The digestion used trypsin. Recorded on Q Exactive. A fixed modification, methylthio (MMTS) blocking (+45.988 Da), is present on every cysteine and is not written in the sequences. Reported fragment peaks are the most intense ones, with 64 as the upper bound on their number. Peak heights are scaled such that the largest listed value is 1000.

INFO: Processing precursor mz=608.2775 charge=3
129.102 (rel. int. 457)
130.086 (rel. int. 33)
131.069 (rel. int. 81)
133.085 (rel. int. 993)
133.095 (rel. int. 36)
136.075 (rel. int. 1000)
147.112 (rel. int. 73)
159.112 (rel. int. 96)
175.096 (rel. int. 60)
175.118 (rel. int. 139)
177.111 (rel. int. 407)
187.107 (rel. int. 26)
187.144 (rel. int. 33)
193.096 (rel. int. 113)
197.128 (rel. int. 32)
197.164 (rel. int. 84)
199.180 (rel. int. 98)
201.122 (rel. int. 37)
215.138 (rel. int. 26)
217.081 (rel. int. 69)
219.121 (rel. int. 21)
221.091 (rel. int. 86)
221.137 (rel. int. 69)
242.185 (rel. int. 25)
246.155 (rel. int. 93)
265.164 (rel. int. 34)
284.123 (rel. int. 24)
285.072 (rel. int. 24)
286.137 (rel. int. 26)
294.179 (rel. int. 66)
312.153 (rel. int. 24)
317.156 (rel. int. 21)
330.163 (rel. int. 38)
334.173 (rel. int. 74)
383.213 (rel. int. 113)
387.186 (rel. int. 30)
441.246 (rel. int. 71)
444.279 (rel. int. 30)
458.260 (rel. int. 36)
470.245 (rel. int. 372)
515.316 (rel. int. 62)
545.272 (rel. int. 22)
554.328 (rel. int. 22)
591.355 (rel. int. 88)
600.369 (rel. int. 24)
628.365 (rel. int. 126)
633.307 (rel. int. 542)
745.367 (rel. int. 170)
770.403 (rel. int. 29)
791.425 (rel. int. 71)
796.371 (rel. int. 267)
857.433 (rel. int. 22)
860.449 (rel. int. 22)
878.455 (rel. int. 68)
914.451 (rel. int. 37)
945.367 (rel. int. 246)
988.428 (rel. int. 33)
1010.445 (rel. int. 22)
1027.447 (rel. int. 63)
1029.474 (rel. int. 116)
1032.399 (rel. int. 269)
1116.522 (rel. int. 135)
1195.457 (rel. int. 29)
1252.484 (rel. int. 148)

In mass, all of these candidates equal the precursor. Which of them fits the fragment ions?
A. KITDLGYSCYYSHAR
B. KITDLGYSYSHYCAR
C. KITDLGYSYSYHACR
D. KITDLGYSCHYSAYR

Selected: A, KITDLGYSCYYSHAR. Counting the matched b and y ions gives 17 for A, 12 for B, 10 for C and 13 for D.

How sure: 0.99
Matched peaks: Imm-Y (136.075), y1 (175.118), internal IT-CO (187.144), internal GY-CO (193.096), internal IT-H2O (197.128), internal IT (215.138), internal TD (217.081), internal GY (221.091), b2 (242.185), y2 (246.155), internal DLG (286.137), internal ITD-H2O (312.153), y5++ (317.156), internal ITD (330.163), internal LGY (334.173), y3 (383.213), internal TDLG (387.186), b4 (458.260), y4 (470.245), a6 (600.369), b6 (628.365), y5 (633.307), b7 (791.425), y6 (796.371), b8-H2O (860.449), b8 (878.455), y7 (945.367), b9 (1027.447), y8 (1032.399), y9 (1195.457), y10 (1252.484)